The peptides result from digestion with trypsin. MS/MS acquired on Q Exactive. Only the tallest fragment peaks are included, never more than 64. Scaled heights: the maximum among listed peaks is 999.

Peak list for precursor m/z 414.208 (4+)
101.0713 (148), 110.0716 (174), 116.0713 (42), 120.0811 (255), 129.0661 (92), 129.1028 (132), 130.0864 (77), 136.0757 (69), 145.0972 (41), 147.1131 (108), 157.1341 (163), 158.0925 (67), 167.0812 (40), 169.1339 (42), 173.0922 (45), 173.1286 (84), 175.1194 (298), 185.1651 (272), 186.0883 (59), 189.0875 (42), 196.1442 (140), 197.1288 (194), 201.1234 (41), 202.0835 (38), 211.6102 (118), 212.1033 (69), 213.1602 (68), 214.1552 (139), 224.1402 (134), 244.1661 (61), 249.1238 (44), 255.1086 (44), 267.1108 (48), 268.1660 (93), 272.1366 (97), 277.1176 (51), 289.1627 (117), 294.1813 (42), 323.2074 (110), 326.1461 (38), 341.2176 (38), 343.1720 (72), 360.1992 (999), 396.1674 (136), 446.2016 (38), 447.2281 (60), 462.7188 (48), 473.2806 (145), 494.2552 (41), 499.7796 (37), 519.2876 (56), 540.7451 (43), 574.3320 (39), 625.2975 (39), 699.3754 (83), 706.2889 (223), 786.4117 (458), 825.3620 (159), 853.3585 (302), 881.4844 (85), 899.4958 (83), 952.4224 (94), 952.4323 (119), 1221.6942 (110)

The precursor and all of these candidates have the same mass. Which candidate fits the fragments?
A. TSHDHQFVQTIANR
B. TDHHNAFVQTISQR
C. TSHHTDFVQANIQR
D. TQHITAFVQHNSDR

A
Matched b and y fragment ions: 11 for A, 1 for B, 3 for C and 1 for D.

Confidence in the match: 0.99
Identified fragments:
immonium Q	101.0713
immonium H	110.0716
immonium F	120.0811
y1-NH3+	158.0925
y1+	175.1194
AN internal	186.0883
b2+	189.0875
y2-NH3+	272.1366
y2+	289.1627
b3+	326.1461
y3-NH3+	343.1720
y3+	360.1992
y4+	473.2806
b9++	540.7451
y5+	574.3320
b6+	706.2889
a7+	825.3620
b7+	853.3585
b8+	952.4224